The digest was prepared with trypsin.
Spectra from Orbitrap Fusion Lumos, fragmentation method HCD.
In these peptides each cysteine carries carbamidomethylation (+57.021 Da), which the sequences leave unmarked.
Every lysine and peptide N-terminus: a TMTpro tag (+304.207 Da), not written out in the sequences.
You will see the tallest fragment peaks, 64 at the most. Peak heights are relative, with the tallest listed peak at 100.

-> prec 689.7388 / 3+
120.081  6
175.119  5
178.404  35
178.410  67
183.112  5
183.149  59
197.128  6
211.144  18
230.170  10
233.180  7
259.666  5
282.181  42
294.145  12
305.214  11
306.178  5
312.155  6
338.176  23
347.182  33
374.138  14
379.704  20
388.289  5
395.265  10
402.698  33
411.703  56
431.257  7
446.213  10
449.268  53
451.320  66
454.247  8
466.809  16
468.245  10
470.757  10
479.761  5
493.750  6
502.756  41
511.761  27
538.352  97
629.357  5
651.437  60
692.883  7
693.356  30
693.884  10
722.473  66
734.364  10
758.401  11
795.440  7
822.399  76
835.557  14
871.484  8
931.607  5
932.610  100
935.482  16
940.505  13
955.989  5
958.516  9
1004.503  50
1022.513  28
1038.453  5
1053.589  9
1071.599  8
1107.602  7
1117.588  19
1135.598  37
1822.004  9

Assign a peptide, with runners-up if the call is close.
{"GSPM[+15.9949]EISLPIALSK": 0.99}

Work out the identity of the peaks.
* 183.149 = LP-CO internal
* 211.144 = LP internal
* 282.181 = PIA internal
* 305.214 = intact tag
* 374.138 = PM[+15.9949]E internal
* 395.265 = LPIA internal
* 431.257 = b2-H2O
* 449.268 = b2
* 451.320 = y1
* 466.809 = y6++
* 538.352 = y2
* 629.357 = b4-CH4SO
* 651.437 = y3
* 693.356 = b4
* 722.473 = y4
* 758.401 = b5-CH4SO
* 822.399 = b5
* 835.557 = y5
* 871.484 = b6-CH4SO
* 932.610 = y6
* 935.482 = b6
* 958.516 = b7-CH4SO
* 1004.503 = b7-H2O
* 1022.513 = b7
* 1071.599 = b8-CH4SO
* 1107.602 = a8
* 1117.588 = b8-H2O
* 1135.598 = b8

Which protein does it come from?
Leukotriene A-4 hydrolase (LTA4H, P09960), residues 84 to 97.

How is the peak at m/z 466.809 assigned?
m/z 466.809 is due to y6++, that is, the last 6 residues (PIALSK), charge 2+.

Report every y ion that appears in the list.
y1, y2, y3, y4, y5 and y6.